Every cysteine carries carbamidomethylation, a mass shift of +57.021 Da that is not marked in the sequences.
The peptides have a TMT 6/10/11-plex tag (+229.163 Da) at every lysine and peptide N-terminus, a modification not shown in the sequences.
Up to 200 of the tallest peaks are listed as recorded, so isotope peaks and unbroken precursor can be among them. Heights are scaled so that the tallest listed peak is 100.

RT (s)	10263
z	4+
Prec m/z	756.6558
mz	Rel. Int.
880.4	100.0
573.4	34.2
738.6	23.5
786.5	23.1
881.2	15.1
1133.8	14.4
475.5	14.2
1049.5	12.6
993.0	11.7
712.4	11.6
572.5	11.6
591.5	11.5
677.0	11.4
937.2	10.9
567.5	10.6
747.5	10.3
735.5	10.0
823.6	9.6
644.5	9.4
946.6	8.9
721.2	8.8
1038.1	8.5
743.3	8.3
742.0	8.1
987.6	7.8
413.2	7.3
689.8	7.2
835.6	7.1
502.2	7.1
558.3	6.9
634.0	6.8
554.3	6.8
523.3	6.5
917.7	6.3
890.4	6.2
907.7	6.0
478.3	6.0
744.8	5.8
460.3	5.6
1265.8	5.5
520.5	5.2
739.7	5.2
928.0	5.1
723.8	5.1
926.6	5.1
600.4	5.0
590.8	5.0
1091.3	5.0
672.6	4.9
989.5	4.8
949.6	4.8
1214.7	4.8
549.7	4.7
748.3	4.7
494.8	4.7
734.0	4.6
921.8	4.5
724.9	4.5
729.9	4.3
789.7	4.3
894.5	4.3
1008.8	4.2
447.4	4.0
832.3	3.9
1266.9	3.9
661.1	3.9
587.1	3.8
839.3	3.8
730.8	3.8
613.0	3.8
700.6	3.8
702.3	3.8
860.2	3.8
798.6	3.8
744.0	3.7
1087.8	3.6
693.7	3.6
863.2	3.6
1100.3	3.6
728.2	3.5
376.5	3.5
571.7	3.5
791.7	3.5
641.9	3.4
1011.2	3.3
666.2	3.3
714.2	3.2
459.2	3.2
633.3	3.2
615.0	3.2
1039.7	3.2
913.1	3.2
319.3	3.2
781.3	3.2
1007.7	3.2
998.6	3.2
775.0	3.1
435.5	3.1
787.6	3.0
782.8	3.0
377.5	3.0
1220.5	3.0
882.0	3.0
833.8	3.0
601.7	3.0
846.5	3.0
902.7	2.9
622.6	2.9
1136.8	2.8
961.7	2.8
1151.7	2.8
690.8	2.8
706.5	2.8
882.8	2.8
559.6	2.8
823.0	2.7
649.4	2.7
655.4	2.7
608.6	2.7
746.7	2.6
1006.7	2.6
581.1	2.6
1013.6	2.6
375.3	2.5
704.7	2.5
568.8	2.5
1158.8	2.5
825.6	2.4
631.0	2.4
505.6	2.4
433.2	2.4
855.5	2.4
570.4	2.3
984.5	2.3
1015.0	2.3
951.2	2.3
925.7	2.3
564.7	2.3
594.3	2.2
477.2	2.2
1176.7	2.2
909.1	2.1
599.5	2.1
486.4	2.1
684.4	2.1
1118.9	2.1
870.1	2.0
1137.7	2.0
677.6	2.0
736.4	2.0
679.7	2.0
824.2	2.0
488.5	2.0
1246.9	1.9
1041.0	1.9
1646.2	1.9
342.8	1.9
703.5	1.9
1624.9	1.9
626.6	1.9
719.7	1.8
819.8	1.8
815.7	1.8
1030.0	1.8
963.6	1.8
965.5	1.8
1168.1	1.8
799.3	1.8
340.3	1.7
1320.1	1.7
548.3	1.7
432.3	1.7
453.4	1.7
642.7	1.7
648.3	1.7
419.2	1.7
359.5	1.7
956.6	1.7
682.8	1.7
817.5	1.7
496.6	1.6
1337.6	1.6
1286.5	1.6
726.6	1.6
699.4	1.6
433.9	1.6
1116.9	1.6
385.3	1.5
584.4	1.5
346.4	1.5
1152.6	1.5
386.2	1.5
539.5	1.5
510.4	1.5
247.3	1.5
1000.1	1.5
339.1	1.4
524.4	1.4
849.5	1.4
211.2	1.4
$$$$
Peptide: TEVLNYTTIPVYLPEITIGAHQGSR, carrying a sodium ion in place of a proton (+21.982 Da) at an undetermined site
Reliability: 90%
Protein match: NADH dehydrogenase [ubiquinone] 1 alpha subcomplex subunit 10, mitochondrial (Ndufa10, Q99LC3); Protein positions: 302-326
Labelled peaks: 460.3 -> b2, 475.5 -> b6²⁺, 644.5 -> y12²⁺, 672.6 -> b4, 712.4 -> y7, 786.5 -> b5, 787.6 -> b5 13C, 825.6 -> y8, 880.4 -> y16²⁺, 926.6 -> y9, 937.2 -> y17²⁺, 949.6 -> b6, 993.0 -> b15²⁺, 1038.1 -> y19²⁺, 1049.5 -> b16²⁺, 1133.8 -> b8-H2O, 1151.7 -> b8, 1152.6 -> b8 13C

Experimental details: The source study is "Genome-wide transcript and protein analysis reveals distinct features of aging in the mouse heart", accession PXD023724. The sample derives from Mus musculus. Recorded for this sample: strain: Diversity Outbred; material: heart; mixed in run: 10 mice of ages 6, 12 and 18 months, both sexes. Proteins were subjected to digestion with trypsin. Tandem mass spectra were obtained on Orbitrap Fusion by means of CID fragmentation. Fragments were measured at unit resolution, so match them within 0.5 m/z.